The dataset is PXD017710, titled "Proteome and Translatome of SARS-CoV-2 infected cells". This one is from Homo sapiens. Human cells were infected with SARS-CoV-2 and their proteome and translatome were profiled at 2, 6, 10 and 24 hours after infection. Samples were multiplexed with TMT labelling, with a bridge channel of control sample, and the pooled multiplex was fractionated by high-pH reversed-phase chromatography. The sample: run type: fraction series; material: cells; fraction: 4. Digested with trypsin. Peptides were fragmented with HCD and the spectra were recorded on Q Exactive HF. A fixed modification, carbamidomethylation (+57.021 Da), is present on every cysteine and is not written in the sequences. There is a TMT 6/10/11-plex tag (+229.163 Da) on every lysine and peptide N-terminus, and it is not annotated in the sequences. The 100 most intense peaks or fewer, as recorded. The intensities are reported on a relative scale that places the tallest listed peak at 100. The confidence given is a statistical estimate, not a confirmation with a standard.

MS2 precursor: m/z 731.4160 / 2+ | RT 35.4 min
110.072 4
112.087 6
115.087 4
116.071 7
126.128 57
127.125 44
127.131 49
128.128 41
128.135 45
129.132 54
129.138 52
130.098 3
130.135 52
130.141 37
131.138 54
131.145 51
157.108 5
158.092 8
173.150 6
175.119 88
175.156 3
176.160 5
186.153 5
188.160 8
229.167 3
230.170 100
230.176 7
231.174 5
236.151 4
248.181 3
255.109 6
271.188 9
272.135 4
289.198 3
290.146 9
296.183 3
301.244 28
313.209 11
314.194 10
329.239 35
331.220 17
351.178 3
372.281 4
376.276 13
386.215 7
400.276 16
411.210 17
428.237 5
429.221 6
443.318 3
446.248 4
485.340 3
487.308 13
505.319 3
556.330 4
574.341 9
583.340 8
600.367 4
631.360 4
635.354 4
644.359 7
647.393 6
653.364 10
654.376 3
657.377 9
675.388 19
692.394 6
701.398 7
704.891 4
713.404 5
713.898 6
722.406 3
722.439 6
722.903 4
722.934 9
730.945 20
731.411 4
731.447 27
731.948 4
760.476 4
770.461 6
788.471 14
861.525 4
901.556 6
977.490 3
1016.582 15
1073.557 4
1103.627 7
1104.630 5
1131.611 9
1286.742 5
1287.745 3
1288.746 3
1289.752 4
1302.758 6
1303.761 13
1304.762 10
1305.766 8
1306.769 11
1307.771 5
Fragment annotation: y1 +R at 175.119, y2 +R at 331.220, y3 +D at 446.248, b1 +V at 329.239, b2 +A at 400.276, b3 +S at 487.308, b4 +S at 574.341, b5 +T at 675.388, b6 +L at 788.471, b7 +L at 901.556, b8 +D at 1016.582, b9 +D at 1131.611, b10++ +R at 644.359, y1-H2O at 157.108, y1-NH3 at 158.092, y2-H2O at 313.209, y2-NH3 at 314.194, y3-H2O at 428.237, y3-NH3 at 429.221, b4-H2O at 556.330, b5-H2O at 657.377, b6-H2O at 770.461, b10-H2O++ at 635.354, a1 at 301.244, a2 at 372.281, a5 at 647.393, a6 at 760.476, parent-H2O++ at 722.406, parent-NH3++ at 722.903, parent++ at 731.411, internal DR at 272.135, imm. R-NH3 at 112.087, intact tag at 230.170, tag reporter at 126.128, tag reporter at 127.125, tag reporter at 127.131, tag reporter at 128.128, tag reporter at 128.135, tag reporter at 129.132, tag reporter at 129.138, tag reporter at 130.135, tag reporter at 130.141, tag reporter at 131.138, tag reporter at 131.145, intact tag 13C at 231.174
Hits: {"VASSTLLDDRR": "confident"}
Elemental formula: C58[13C]4H109N18[15N]O21; Calculated monoisotopic mass: 1460.8150 Da; Mass error: +1.7 ppm; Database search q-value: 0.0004; Protein match: General vesicular transport factor p115 (USO1, O60763)